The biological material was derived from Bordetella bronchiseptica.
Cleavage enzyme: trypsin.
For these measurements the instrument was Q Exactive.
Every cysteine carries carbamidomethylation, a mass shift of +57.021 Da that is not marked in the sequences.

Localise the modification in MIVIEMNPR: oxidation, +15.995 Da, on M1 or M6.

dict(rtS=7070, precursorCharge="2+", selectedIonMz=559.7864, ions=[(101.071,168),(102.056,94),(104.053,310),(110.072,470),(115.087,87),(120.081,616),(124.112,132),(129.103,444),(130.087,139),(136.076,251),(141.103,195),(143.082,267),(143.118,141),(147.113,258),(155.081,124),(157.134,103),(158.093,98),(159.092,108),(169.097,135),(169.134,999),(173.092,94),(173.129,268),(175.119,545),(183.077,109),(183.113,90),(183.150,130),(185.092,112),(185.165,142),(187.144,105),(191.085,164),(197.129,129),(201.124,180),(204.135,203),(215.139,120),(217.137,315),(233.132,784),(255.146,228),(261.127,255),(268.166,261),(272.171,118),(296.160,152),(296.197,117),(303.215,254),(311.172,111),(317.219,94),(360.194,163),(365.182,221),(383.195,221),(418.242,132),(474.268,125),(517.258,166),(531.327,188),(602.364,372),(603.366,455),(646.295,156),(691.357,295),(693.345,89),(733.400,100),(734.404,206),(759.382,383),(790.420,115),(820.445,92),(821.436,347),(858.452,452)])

The site of modification is M1; the peptide is M[+15.9949]IVIEMNPR. b2 at 261.127, y6 at 759.382 and y7 at 858.452: consistent with M1, not with M6.

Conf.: secure
Explained peaks:
imm E 102.056
imm M 104.053
y1-17 158.093
y1 175.119
b2-64 197.129
a2 233.132
y2-17 255.146
b2 261.127
y2 272.171
b3-64 296.197
b3 360.194
y4 517.258
y5 646.295
y6 759.382
y7 858.452